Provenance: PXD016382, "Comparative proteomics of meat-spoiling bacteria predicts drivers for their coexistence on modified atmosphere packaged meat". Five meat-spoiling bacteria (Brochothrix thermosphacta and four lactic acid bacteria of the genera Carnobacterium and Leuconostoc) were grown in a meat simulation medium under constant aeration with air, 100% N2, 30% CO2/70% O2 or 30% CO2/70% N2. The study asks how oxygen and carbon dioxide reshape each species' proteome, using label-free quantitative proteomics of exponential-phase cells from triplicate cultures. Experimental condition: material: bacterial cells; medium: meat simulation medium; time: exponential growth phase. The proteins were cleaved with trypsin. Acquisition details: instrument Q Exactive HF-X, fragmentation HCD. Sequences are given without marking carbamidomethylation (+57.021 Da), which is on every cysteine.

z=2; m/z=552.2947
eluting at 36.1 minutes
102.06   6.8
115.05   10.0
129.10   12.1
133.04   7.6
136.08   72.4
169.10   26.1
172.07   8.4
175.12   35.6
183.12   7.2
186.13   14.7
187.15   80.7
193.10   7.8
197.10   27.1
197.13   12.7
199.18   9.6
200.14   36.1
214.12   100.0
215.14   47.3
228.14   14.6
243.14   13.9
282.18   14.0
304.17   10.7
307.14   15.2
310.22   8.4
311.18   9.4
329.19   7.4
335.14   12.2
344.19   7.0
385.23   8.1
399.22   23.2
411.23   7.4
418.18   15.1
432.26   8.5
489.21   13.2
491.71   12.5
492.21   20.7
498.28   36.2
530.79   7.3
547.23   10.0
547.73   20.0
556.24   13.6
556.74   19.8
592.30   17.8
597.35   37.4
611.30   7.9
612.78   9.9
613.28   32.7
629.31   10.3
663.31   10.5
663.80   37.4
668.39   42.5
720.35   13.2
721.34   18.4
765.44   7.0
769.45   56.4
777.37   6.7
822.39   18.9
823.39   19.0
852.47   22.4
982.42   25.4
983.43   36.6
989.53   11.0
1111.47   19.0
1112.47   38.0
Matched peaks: 175.12 y1 +R, 399.22 y3 +SH, 498.28 y4 +V, 597.35 y5 +V, 668.39 y6 +A, 769.45 y7 +T, 385.23 y7^2, 989.53 y9 +GY, 115.05 b1 +[+43.0058]-A, 172.07 b2 +G, 335.14 b3 +Y, 418.18 b4-H2O, 489.21 b5-H2O, 307.14 a3, 136.08 imm. Y
Proposed sequence: [+43.0058]-AGYTAVVSHR
Probability correct: 85%
Not ruled out: none of these, probability 15%
Mods: carbamylation on the N-terminus
Molecular formula: C47H74N16O15
Calculated monoisotopic mass: 1102.5520 Da
Mass error: +20.7 ppm
Share of listed intensity explained: 29%
Bond coverage: 8 of 9
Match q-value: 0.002
Order taken from the database: S8-H9